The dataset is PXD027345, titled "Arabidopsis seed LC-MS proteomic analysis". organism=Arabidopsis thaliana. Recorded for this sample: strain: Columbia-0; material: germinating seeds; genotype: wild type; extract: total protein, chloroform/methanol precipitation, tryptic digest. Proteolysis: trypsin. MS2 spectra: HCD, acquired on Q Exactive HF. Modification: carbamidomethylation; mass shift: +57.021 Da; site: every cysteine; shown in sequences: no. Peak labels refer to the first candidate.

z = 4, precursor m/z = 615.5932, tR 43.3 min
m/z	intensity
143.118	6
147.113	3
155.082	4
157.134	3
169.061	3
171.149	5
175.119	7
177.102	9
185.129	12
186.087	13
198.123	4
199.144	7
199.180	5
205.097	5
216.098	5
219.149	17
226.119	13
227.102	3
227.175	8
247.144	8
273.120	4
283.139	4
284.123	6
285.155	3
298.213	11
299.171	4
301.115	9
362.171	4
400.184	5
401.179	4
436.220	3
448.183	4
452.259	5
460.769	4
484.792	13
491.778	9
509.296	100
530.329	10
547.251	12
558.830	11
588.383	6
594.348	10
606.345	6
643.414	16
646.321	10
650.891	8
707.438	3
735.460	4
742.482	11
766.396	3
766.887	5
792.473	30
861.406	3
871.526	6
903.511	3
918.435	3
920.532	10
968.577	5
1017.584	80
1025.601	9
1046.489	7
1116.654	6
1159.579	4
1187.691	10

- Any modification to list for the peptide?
  No reportable modification.

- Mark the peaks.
  175.119 -> y1, 588.383 -> y5, 792.473 -> y7, 920.532 -> y8, 460.769 -> y8 2+, 1017.584 -> y9, 509.296 -> y9 2+, 1116.654 -> y10, 558.830 -> y10 2+, 1187.691 -> y11, 594.348 -> y11 2+, 650.891 -> y12 2+, 707.438 -> y13 2+, 247.144 -> b2, 362.171 -> b3, 547.251 -> b5, 646.321 -> b6, 861.406 -> b8, 918.435 -> b9, 1046.489 -> b10, 1159.579 -> b11, 903.511 -> y8-NH3, 452.259 -> y8-NH3 2+, 401.179 -> b4-H2O, 219.149 -> a2, 157.134 -> int(IA-CO), 171.149 -> int(VV-CO), 177.102 -> int(GF-CO), 185.129 -> int(IA), 186.087 -> int(GQ), 198.123 -> int(PQ-CO), 199.144 -> int(VV), 199.180 -> int(LI-CO), 205.097 -> int(GF), 216.098 -> int(SQ), 226.119 -> int(PQ), 227.175 -> int(LI), 273.120 -> int(SQG), 283.139 -> int(PQG), 285.155 -> int(GQV), 298.213 -> int(LIA), 299.171 -> int(GQL), 301.115 -> int(DGQ), 400.184 -> int(DGQV), 448.183 -> int(FDGQ)

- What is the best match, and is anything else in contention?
  VFDGQVSQGQLIAVPQGFSVVKR
Conf.: almost certain

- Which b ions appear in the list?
  b2, b3, b5, b6, b8, b9, b10 and b11.

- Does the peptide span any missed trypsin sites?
  1 (after K22).

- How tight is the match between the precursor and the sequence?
  The mass error is +4.2 ppm, as the calculated m/z is 615.5906.

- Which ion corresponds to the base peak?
  m/z 509.296: y9 2+, the last 9 residues (PQGFSVVKR), charge 2+.